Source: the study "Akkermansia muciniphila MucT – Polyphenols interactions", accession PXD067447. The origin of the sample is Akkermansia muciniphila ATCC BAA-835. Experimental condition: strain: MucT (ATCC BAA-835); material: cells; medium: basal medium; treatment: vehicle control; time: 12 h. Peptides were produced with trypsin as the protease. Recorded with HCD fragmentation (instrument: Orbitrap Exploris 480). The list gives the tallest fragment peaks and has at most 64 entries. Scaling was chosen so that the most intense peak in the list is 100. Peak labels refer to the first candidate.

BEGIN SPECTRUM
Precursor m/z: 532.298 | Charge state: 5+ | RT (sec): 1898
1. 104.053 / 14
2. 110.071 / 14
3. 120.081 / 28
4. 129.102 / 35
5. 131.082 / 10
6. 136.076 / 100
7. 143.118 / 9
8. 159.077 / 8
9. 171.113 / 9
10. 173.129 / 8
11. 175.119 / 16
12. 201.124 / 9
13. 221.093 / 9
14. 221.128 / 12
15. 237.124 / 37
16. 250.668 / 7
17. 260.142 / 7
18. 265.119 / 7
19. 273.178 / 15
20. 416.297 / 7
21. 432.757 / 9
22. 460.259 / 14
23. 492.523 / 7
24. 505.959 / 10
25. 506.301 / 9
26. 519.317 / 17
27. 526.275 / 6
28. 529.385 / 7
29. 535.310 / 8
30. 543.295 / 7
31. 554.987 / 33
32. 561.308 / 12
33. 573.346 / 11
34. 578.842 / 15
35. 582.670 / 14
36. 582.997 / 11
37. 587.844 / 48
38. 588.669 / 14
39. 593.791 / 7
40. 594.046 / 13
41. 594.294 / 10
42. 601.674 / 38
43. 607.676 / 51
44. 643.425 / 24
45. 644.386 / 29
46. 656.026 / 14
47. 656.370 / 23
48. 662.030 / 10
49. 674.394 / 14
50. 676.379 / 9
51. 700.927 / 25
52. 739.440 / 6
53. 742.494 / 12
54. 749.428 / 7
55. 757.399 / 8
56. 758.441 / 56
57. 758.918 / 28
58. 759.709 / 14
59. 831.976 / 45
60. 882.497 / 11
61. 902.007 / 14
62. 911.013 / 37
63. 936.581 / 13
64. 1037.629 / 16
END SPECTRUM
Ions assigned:
m/z 175.119: y1
m/z 416.297: y3
m/z 529.385: y4
m/z 643.425: y5
m/z 742.494: y6
m/z 936.581: y8
m/z 1037.629: y9
m/z 519.317: y9 2+
m/z 587.844: y10 2+
m/z 644.386: y11 2+
m/z 700.927: y12 2+
m/z 758.441: y13 2+
m/z 505.959: y13 3+
m/z 831.976: y14 2+
m/z 554.987: y14 3+
m/z 882.497: y15 2+
m/z 588.669: y15 3+
m/z 911.013: y16 2+
m/z 607.676: y16 3+
m/z 662.030: y17 3+
m/z 260.142: b2
m/z 460.259: b4
m/z 573.346: b5
m/z 674.394: b6
m/z 578.842: y10-H2O 2+
m/z 749.428: y13-H2O 2+
m/z 902.007: y16-H2O 2+
m/z 131.082: int GT-CO
m/z 159.077: int GT
m/z 173.129: int TV-CO
m/z 201.124: int TV
m/z 221.093: int YG
m/z 237.124: int TY-CO
m/z 265.119: int TY
m/z 104.053: immonium M
m/z 110.071: immonium H
m/z 120.081: immonium F
m/z 136.076: immonium Y
Peptide call: MKTVITYGTFDLLHTGHVNLLKR
How sure: very high, 99%
PTMs: none; Chemical formula: C121H197N33O32S; Calculated mass: 2656.4523 Da; Matched intensity: 70%; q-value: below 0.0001; Protein: Cytidyltransferase-related domain protein (Amuc_1747, B2UMK9); Location: 1-23; Protein's organism: Akkermansia muciniphila; Observed mass: 2656.454 Da